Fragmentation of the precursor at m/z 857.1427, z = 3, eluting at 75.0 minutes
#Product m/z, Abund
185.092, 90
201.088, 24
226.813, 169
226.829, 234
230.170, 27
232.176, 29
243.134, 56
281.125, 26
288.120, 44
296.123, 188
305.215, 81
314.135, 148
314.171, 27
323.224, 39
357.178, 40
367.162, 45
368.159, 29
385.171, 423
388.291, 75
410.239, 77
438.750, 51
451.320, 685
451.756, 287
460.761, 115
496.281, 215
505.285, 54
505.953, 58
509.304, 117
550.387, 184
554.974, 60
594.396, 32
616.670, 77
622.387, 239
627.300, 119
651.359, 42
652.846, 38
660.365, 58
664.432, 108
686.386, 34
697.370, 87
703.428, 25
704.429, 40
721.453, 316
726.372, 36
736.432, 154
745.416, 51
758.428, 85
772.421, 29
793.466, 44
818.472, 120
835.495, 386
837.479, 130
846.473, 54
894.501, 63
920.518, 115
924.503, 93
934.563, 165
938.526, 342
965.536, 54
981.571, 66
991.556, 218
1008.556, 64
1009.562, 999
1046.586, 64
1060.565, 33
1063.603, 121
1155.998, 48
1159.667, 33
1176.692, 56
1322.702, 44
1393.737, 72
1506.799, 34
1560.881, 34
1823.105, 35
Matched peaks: 185.092 is PS internal; 201.088 is EA internal; 243.134 is LE internal; 288.120 is SEA internal; 296.123 is PSE-H2O internal; 305.215 is tag ion; 314.135 is PSE internal; 314.171 is EAL internal; 357.178 is TAPS internal; 385.171 is APSE internal; 451.320 is y1; 509.304 is b2; 550.387 is y2; 594.396 is a3; 622.387 is b3; 627.300 is PSEALE internal; 664.432 is y3; 704.429 is y4-NH3; 721.453 is y4; 736.432 is b4; 772.421 is y12-NH3++; 818.472 is y5-NH3; 835.495 is y5; 837.479 is b5; 920.518 is b6-H2O; 934.563 is y6; 938.526 is b6; 981.571 is a7; 991.556 is b7-H2O; 1009.562 is b7; 1046.586 is y7-NH3; 1063.603 is y7; 1159.667 is y8-NH3; 1176.692 is y8; 1322.702 is b10; 1393.737 is b11; 1506.799 is b12
Putative peptide: [+304.2071]-FGINTTAPSEALEVNGNVK[+304.2071]
Certainty: 0.99
Formula: C101[13C]14H187N25[15N]4O36 | Monoisotopic mass: 2568.4045 Da | Matched intensity: 70% | Bond coverage: 15 of 18 | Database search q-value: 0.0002 | Source protein: Cell wall surface anchor family protein (Bd2582, Q6MK32) | Position in protein: 1254-1272 | Taxon: Bdellovibrio bacteriovorus | Order not shown by the fragments: F1-G2, P8-E10

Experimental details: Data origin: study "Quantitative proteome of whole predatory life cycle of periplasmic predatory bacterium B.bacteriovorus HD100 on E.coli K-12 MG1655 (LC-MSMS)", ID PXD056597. This one is from Bdellovibrio bacteriovorus HD100. Digestion was done with trypsin. Tandem mass spectra were obtained on Orbitrap Fusion Lumos.